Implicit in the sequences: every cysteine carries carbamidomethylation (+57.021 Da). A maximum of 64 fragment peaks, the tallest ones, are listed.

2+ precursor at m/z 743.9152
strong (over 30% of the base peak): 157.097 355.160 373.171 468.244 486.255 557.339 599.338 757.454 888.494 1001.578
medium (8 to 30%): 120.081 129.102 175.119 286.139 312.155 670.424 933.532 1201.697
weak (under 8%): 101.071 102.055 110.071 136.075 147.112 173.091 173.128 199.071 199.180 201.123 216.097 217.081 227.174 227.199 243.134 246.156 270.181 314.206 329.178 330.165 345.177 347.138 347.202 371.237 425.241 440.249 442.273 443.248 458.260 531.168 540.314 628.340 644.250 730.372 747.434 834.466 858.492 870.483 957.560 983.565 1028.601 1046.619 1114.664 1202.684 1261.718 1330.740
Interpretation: [Carbamyl]-IESILMSLPLTAR
Match confidence: near certain
Other contenders: none
Elemental formula: C65H115N17O20S
Precursor mass error: -4.5 ppm
Backbone bonds with an ion: 11 of 12
Protein: Oxygen-dependent coproporphyrinogen-III oxidase, mitochondrial (CPOX, P36551)
Position in protein: 414-426
Protein's organism: Homo sapiens
Stretches of unproven order: P9-L10
Annotation:
| m/z | ion |
|---|---|
| 102.055 | Imm-E |
| 129.102 | a1+ |
| 157.097 | b1+ |
| 173.091 | int(TA) |
| 173.128 | int(SI-CO) |
| 175.119 | y1+ |
| 199.071 | int(ES-H2O) |
| 199.180 | int(IL-CO) |
| 201.123 | int(SI) |
| 217.081 | int(ES) |
| 227.174 | int(IL) |
| 246.156 | y2+ |
| 286.139 | b2+ |
| 312.155 | int(ESI-H2O) |
| 314.206 | int(SIL) |
| 330.165 | int(ESI) |
| 345.177 | a3+ |
| 347.202 | y3+ |
| 355.160 | b3-H2O+ |
| 373.171 | b3+ |
| 442.273 | y4-H2O+ |
| 443.248 | int(ESIL) |
| 458.260 | a4+ |
| 468.244 | b4-H2O+ |
| 486.255 | b4+ |
| 540.314 | y5-NH3+ |
| 557.339 | y5+ |
| 599.338 | b5+ |
| 670.424 | y6+ |
| 730.372 | b6+ |
| 757.454 | y7+ |
| 870.483 | y8-H2O+ |
| 888.494 | y8+ |
| 983.565 | y9-H2O+ |
| 1001.578 | y9+ |
| 1114.664 | y10+ |
| 1201.697 | y11+ |
| 1330.740 | y12+ |

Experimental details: Source species: Homo sapiens. Experimental condition: material: cell line; strain: 59M. Enzyme used for proteolysis: trypsin. Ions fragmented via HCD.